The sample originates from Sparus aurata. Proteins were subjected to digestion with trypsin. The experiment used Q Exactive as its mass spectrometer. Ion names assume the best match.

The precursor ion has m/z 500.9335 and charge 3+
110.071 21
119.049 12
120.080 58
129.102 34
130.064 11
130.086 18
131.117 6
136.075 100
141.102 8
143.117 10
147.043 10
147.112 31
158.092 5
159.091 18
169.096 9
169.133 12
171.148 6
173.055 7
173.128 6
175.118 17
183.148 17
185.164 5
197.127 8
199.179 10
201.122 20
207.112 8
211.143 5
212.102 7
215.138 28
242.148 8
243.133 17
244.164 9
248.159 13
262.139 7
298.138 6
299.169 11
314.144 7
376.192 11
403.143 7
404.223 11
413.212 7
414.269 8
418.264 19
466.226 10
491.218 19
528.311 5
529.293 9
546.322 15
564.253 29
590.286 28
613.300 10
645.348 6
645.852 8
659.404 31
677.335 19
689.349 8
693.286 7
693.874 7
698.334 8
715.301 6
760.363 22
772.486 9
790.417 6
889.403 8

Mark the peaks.
129.102 (y1-H2O), 130.086 (y1-NH3), 147.112 (y1), 173.055 (b2), 201.122 (y4-NH3^2+), 248.159 (y2), 299.169 (int(IQG)), 403.143 (b4), 418.264 (y4), 528.311 (y5-H2O), 529.293 (y5-NH3), 546.322 (y5), 659.404 (y6), 772.486 (y7)

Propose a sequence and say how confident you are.
DGETPASAIIQGITK
Confidence in the match: 99%
Close rivals: none close

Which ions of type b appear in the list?
b2 and b4.

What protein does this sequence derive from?
E1 ubiquitin-activating enzyme (uba7, A0A671XK77), residues 166 to 180.